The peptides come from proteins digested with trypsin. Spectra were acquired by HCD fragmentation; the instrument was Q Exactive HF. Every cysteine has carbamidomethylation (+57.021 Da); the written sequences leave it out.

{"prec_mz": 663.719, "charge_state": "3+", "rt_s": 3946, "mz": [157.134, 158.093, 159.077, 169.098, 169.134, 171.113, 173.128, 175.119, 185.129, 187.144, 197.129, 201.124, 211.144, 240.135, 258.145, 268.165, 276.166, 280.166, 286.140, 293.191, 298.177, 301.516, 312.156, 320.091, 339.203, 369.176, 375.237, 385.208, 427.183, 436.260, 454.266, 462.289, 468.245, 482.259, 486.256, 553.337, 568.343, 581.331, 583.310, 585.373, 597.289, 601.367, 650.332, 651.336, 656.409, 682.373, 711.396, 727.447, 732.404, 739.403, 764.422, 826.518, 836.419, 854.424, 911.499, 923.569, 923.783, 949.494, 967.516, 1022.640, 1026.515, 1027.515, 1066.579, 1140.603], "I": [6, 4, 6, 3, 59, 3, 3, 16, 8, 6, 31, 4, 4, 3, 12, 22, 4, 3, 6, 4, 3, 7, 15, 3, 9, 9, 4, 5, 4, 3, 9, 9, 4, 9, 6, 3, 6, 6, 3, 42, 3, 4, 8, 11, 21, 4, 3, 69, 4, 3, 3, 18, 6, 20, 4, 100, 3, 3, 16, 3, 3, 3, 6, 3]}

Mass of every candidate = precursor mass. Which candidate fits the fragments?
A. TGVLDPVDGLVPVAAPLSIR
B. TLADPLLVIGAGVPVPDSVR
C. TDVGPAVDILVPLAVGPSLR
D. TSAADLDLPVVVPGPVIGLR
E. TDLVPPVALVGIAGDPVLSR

Option: A; peptide: TGVLDPVDGLVPVAAPLSIR. Matches among the b and y ions: 18 for A, 2 for B, 2 for C, 1 for D and 2 for E.

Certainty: secure
Assignments:
923.569 → y9+
727.447 → y7+
169.134 → int. PV-CO
585.373 → y5+
197.129 → int. PV
268.165 → int. PVA
656.409 → y6+
854.424 → b9+
826.518 → y8+
175.119 → y1+
967.516 → b10+
312.156 → int. DPV
258.145 → b3+
462.289 → y9++
482.259 → int. PVDGL
369.176 → int. PVDG
339.203 → int. PVAA
568.343 → y5-NH3+
486.256 → b5+
581.331 → int. PVDGLV
159.077 → b2+
286.140 → int. DGL
836.419 → b9-H2O+
1066.579 → b11+
385.208 → int. GVLD
293.191 → y5++
211.144 → int. PL
682.373 → b7+
201.124 → int. LS
468.245 → b5-H2O+
375.237 → y3+
158.093 → y1-NH3+
427.183 → int. DPVD
280.166 → int. PLS-H2O
1022.640 → y10+
173.128 → int. LS-CO
583.310 → b6+
240.135 → b3-H2O+
171.113 → int. GL
436.260 → int. PVAAP
949.494 → b10-H2O+
298.177 → int. PLS
169.098 → int. AP